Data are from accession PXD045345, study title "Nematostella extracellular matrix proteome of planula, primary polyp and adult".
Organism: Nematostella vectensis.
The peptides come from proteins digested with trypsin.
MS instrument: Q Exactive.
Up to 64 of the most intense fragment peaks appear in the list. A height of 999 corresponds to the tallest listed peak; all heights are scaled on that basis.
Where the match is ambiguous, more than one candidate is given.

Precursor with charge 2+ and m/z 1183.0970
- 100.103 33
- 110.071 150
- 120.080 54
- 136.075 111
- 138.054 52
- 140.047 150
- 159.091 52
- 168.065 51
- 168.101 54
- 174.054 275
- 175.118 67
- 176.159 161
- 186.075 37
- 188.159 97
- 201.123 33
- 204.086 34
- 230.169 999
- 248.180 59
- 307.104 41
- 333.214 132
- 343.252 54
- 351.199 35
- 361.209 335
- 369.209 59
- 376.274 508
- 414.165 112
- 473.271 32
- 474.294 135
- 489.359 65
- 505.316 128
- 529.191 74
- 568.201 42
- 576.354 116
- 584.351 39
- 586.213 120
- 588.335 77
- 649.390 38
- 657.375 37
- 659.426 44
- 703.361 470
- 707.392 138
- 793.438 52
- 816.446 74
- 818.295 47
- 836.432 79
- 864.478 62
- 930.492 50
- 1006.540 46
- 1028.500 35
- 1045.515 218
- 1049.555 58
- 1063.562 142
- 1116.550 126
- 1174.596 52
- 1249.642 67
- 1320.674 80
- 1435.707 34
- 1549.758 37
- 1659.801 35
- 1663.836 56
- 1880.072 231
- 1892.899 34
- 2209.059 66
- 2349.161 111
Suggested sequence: [TMT6plex]-MINDINDAWGGLEMAEK[TMT6plex] - high
Modified residues: a TMT 6/10/11-plex tag on the N-terminus and a TMT 6/10/11-plex tag on K17
Molecular formula: C97[13C]8H167N23[15N]2O32S2
Precursor mass error: -2.7 ppm
Share of listed intensity explained: 57%
Bonds covered: 15 of 16
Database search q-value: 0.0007
Observed mass: 2364.179 Da
Fragment annotation: 159.09 is W immonium, 230.17 is cleaved tag, 333.21 is a1, 361.21 is b1, 376.27 is y1, 474.29 is b2, 505.32 is y2, 576.35 is y3, 588.34 is b3, 703.36 is b4, 707.39 is y4, 816.45 is b5, 836.43 is y5, 930.49 is b6, 1006.54 is y7, 1045.52 is b7, 1063.56 is y8, 1116.55 is b8, 1249.64 is y9, 1320.67 is y10, 1435.71 is y11, 1549.76 is y12